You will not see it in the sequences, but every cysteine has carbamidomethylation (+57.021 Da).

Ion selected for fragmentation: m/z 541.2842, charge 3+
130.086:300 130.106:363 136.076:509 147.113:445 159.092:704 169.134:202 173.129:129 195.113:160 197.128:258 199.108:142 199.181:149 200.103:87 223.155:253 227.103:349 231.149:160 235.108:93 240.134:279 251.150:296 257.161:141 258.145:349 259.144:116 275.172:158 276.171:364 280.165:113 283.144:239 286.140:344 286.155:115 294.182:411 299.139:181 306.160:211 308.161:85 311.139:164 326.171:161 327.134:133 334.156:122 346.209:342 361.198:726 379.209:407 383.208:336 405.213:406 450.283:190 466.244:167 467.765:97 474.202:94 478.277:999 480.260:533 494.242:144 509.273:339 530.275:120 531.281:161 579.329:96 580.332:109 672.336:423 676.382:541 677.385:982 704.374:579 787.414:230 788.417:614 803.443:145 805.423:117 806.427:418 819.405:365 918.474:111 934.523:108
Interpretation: HIQVPEVFYYAQK
Match confidence: 99%
Calculated monoisotopic mass: 1620.8300 Da; Intensity explained: 44%; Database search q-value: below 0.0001; Taxon: Cajanus cajan
Ions assigned: y1-NH3 130.086, imm Y 136.076, y1 147.113, a2 223.155, b2 251.150, y2-H2O 257.161, y2-NH3 258.145, y2 275.172, int. VPE-H2O 308.161, int. VPE 326.171, y3 346.209, b3-H2O 361.198, b3 379.209, a4 450.283, int. FYY 474.202, b4 478.277, y4 509.273, y5 672.336, a6 676.382, b6 704.374, b7 803.443, y6 819.405, y7 918.474

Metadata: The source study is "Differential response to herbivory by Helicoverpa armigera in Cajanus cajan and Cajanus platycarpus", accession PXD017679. organism=Cajanus cajan. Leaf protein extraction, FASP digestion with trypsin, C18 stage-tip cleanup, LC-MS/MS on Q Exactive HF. Experimental condition: material: leaf. Proteolysis was carried out with trypsin. Run on Q Exactive HF.